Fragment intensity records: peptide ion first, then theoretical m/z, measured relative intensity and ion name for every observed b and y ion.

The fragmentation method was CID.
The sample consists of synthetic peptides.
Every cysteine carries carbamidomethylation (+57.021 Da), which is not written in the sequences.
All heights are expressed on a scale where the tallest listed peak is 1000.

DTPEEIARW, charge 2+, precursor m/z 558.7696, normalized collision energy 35
(205.0972 87) <y1>
(217.0819 19) <b2>
(273.1634 1) <y4^2>
(314.1347 1) <b3>
(361.1983 56) <y2>
(402.2060 2) <y6^2>
(432.2354 67) <y3>
(443.1772 14) <b4>
(450.7323 1000) <y7^2>
(456.7247 55) <b8^2>
(501.2562 15) <y8^2>
(545.3195 33) <y4>
(572.2198 10) <b5>
(674.3621 22) <y5>
(685.3039 35) <b6>
(756.3410 27) <b7>
(803.4046 6) <y6>
(900.4574 67) <y7>
(912.4421 218) <b8>

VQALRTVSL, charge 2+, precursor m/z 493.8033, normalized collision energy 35
(219.1339 330) <y2>
(228.1343 334) <b2>
(288.1792 18) <y5^2>
(299.1714 123) <b3>
(318.2024 10) <y3>
(335.2057 11) <b6^2>
(380.2398 20) <y7^2>
(384.7400 99) <b7^2>
(412.2554 46) <b4>
(419.2500 121) <y4>
(428.2560 460) <b8^2>
(444.2691 181) <y8^2>
(568.3566 63) <b5>
(575.3511 109) <y5>
(669.4042 44) <b6>
(688.4352 166) <y6>
(759.4723 1000) <y7>
(768.4727 617) <b7>
(855.5047 66) <b8>
(887.5309 20) <y8>

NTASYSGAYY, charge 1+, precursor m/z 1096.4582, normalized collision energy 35
(345.1445 18) <y2>
(374.1670 6) <b4>
(416.1816 5) <y3>
(473.2031 15) <y4>
(537.2303 64) <b5>
(560.2351 93) <y5>
(624.2624 68) <b6>
(681.2839 74) <b7>
(723.2985 151) <y6>
(752.3210 409) <b8>
(810.3304 212) <y7>
(881.3676 130) <y8>
(915.3843 1000) <b9>
(982.4153 27) <y9>

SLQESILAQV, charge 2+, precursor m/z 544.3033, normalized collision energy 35
(201.1234 32) <b2>
(246.1448 189) <y2>
(317.1819 318) <y3>
(329.1819 46) <b3>
(430.2660 1000) <y4>
(458.2245 133) <b4>
(630.3821 133) <y6>
(658.3406 765) <b6>
(759.4247 87) <y7>
(771.4247 467) <b7>
(842.4618 184) <b8>
(887.4833 25) <y8>
(970.5204 213) <b9>
(1000.5673 1) <y9>